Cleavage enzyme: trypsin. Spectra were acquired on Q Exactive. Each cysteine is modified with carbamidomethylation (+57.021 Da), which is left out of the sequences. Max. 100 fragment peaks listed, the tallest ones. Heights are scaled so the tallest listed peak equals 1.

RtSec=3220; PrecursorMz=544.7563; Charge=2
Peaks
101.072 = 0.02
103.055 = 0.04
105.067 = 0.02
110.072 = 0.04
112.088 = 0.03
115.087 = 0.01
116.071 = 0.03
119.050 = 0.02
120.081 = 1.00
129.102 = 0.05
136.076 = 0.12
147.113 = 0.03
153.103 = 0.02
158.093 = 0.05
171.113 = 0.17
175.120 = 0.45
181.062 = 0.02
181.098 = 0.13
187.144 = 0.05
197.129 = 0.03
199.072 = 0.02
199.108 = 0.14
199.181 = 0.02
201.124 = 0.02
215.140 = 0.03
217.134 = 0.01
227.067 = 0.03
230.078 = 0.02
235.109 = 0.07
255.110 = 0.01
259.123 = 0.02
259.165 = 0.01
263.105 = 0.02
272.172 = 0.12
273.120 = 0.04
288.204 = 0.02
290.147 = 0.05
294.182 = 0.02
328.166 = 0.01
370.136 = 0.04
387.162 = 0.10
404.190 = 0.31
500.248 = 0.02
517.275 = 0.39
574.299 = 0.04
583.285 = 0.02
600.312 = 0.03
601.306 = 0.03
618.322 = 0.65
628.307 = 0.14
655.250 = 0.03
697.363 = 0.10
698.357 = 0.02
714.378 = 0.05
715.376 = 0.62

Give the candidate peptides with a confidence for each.
[-17.0265]-QDFPTINDR
Est. probability: 0.99

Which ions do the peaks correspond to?
ion	m/z
Q immonium	101.072
R-NH3 immonium	112.088
F immonium	120.081
y1-NH3	158.093
internal PT-CO	171.113
y1	175.120
internal PT-H2O	181.098
internal TI-CO	187.144
internal TI-H2O	197.129
a2	199.072
internal PT	199.108
internal TI	215.140
b2	227.067
internal ND	230.078
internal DF-CO	235.109
internal DF	263.105
y2-NH3	273.120
y2	290.147
y3-NH3	387.162
y3	404.190
y4-NH3	500.248
y4	517.275
y5-H2O	600.312
y5	618.322
y6-H2O	697.363
y6	715.376

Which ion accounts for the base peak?
For m/z 120.081, the assignment is F immonium: the immonium ion of phenylalanine.

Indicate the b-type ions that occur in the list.
b2.

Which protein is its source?
Chemotaxis protein CheY (cheY, A0A0B7GSC5, Treponema phagedenis), residues 5 to 13.

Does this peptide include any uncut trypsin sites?
Missed sites: 0.